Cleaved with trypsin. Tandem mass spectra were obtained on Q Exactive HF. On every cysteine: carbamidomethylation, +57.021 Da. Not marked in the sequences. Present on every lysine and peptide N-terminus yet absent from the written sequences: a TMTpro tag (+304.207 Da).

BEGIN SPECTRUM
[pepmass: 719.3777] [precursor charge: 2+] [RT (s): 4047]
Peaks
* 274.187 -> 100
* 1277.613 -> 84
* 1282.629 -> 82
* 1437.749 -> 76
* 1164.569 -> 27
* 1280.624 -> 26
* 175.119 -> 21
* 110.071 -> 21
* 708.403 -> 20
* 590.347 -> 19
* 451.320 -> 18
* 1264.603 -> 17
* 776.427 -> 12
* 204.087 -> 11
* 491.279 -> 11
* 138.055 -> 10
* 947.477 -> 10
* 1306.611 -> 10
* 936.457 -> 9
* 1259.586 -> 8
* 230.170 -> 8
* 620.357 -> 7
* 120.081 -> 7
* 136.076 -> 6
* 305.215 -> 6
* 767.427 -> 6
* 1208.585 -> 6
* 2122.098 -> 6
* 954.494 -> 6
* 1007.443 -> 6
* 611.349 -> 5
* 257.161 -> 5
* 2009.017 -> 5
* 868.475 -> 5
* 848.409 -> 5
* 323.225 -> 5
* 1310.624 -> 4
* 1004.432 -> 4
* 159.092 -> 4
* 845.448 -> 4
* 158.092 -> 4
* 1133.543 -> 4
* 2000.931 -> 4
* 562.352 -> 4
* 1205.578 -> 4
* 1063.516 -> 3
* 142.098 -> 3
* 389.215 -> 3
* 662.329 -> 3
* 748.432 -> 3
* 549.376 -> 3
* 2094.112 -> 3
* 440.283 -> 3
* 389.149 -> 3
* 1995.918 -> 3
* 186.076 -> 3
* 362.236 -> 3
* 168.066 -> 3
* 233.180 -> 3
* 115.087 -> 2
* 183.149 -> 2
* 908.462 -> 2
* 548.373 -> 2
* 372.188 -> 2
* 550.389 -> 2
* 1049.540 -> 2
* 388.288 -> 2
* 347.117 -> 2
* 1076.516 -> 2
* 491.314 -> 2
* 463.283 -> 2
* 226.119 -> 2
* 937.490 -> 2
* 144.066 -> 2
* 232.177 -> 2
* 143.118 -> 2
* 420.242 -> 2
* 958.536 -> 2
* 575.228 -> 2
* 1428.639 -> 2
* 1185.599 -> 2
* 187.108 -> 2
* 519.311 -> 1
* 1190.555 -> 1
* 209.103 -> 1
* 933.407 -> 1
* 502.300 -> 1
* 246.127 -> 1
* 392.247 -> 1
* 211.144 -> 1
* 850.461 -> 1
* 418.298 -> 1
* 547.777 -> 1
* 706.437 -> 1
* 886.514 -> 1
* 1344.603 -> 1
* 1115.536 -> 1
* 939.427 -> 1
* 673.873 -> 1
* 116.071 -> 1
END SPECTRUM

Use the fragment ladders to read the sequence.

For the precursor at m/z 719.3777 in charge state 2+, the neutral mass is 1436.741 Da.

y ladder as read from the C-terminus, with water plus a proton (19.018) as the base:
y1 175.119: +156.101 = R
y2 274.187: +99.068 = V
y3 389.215: +115.028 = D
y4 502.300: +113.085 = L/I
y5 662.329: +160.029 = C(+57.02)
y6 848.409: +186.080 = W
y7 947.477: +99.068 = V
y8 1076.516: +129.039 = E
From the final y ion to the full peptide (MH+): 361.23 = G with the terminal +304.21

b series, N-terminal residue first, counted from a proton (1.007):
b1 362.236: +361.229 = G with the terminal +304.21
b2 491.279: +129.043 = E
b3 590.347: +99.068 = V
b4 776.427: +186.080 = W
b5 936.457: +160.030 = C(+57.02)
b6 1049.540: +113.083 = L/I
b7 1164.569: +115.029 = D
Last b -> MH+ - H2O (whole peptide): 255.17 = a mass that would fit R + V

GEVWCIDVR matches; calculated mass 1436.741 Da. Caveat: nothing in these steps tells L from I.

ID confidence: confident
Peak identities:
175.12,y1
274.19,y2
389.22,y3
502.30,y4
662.33,y5
848.41,y6
947.48,y7
1076.52,y8
362.24,b1
491.28,b2
590.35,b3
776.43,b4
936.46,b5
1049.54,b6
1164.57,b7
158.09,y1-NH3
257.16,y2-NH3
372.19,y3-NH3
463.28,a2
562.35,a3
748.43,a4
908.46,a5
1437.75,parent
389.15,internal CID
575.23,internal EVWC
159.09,imm W
305.22,tag ion